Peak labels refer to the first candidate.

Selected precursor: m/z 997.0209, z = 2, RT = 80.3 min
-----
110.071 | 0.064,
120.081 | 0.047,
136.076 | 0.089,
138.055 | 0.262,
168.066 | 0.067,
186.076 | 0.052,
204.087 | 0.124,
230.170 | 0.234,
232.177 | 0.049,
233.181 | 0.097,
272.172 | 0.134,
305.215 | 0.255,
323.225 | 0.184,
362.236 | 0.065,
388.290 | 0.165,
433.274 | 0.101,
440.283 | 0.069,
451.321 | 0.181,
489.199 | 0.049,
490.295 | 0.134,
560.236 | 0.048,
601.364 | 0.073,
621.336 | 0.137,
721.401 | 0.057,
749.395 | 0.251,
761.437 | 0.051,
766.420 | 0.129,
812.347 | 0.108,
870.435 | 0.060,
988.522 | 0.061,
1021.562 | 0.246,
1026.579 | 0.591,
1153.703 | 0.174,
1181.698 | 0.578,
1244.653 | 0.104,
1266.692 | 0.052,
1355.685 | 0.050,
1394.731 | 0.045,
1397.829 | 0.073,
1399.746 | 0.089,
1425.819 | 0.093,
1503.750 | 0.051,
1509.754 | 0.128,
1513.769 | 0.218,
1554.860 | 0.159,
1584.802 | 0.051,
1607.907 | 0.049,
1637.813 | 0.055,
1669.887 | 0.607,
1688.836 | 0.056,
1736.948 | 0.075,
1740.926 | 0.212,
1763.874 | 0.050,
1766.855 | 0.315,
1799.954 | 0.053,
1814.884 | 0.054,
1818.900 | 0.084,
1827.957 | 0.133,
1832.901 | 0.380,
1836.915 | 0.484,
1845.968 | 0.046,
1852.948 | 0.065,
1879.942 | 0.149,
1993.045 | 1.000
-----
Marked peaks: 812.347: y(7), 1244.653: y(8), 1503.750: y(10), 362.236: b(1), 490.295: b(2), 621.336: b(3), 749.395: b(4), 1181.698: b(5), 1425.819: b(7), 1554.860: b(8), 1669.887: b(9), 1740.926: b(10), 1827.957: b(11), 1355.685: y(9)-NH3, 721.401: a(4), 1153.703: a(5), 1397.829: a(7), 1799.954: a(11), 1993.045: precursor, 489.199: internal PFED, 560.236: internal PFEDA, 120.081: immonium F, 305.215: cleaved tag
Proposed peptide: [TMTpro]-GQMQK[TMTpro]PFEDASF, probability 99%
Monoisotopic mass: 1992.0272 Da | Precursor error: +0.0 ppm | Matched intensity: 45% | Bonds covered: 10 of 11 | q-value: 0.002 | Protein match: Peptidyl-prolyl cis-trans isomerase (Pin1, B0BNL2) | Position in protein: 130-141 | Order taken from the database: P6-F7

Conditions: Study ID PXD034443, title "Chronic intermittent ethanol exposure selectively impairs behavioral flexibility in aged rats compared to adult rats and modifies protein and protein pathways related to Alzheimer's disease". Species of origin: Rattus norvegicus. Recorded for this sample: material: hippocampus; time: young adult (8 weeks old at start); tmt mix: ethanol gavage and water gavage rats; fraction: 2. The protease used was trypsin. Measured on Q Exactive HF.